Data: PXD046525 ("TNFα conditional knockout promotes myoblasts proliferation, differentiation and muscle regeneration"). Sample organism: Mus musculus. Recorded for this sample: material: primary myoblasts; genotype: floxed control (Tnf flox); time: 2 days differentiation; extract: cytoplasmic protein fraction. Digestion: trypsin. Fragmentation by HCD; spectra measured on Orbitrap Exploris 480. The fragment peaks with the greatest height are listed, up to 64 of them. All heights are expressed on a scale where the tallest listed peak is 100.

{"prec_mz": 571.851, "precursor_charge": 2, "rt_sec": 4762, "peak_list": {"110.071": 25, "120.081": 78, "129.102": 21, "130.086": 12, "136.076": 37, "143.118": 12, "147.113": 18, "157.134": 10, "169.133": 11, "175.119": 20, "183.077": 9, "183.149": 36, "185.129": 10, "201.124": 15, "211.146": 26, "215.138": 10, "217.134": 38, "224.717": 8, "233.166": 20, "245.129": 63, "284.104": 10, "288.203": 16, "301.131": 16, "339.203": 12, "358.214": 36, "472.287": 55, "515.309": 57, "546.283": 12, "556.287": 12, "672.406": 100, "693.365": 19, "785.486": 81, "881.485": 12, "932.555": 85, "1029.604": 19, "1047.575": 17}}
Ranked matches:
1. IPFITVPLSR (0.99)
Calculated monoisotopic mass: 1141.6859 Da | Backbone bonds with an ion: 6 of 9 | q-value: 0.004 | Source protein: Delta-1-pyrroline-5-carboxylate synthase (Aldh18a1, Q9Z110) | Taxon: Mus musculus | Neutral mass: 1141.687 Da | Order not fixed by the main ion series: T5-V6, P7-S9
Identified fragments: y1 (175.12), y4 (472.29), y6 (672.41), y7 (785.49), y8 (932.56), y9 (1029.60), y9(2+) (515.31), b2 (211.15), b3 (358.21), y2-NH3 (245.13), a2 (183.15), TV internal (201.12), IT internal (215.14), imm. F (120.08)